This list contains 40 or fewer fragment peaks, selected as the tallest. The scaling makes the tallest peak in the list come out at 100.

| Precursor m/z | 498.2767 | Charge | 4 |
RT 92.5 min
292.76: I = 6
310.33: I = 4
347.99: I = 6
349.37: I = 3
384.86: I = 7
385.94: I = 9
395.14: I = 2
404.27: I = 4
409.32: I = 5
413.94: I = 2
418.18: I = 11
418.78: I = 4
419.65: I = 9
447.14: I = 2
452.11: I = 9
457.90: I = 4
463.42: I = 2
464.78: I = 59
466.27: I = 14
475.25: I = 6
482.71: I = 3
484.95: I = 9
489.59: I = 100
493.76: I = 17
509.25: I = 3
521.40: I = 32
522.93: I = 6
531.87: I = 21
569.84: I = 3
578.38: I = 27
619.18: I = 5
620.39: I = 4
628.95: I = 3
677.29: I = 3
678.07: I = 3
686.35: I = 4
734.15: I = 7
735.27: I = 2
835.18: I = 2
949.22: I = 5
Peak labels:
ion	m/z
y3²⁺	292.76
y8³⁺	385.94
b5²⁺	418.18
y9³⁺	419.65
y2	447.14
y10-H2O³⁺ or y10-NH3³⁺	452.11
y6²⁺	464.78
b6-H2O²⁺	466.27
b6²⁺	475.25
parent-H2O⁴⁺	493.76
y7²⁺	521.40
b7²⁺	531.87
y8²⁺	578.38
b3	619.18
y9²⁺	628.95
y10²⁺	686.35
b4	734.15
b4 M+1	735.27
b5	835.18
b6	949.22
Peptide: [+229.1629]-LFEDTNLC[+57.0215]AIHAK[+229.1629], high
PTMs: a TMT 6/10/11-plex tag on the N-terminus, carbamidomethylation on C8 and a TMT 6/10/11-plex tag on K13 | Formula: C83[13C]8H146N20[15N]2O25S | Calculated monoisotopic mass: 1989.0759 Da | Mass error: +0.9 ppm | Intensity explained: 58% | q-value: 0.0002 | Order not fixed by the main ion series: L1-E3, C8-I10, A12-K13

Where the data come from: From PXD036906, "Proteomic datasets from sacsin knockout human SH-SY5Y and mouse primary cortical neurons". Origin (species): Mus musculus. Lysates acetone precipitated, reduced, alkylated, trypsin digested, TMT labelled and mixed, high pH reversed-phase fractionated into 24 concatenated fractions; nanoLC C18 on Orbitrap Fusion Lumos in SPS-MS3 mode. The protease here was trypsin. Fragmentation type: CID. Fragment masses are of low resolution, good to about 0.5 m/z.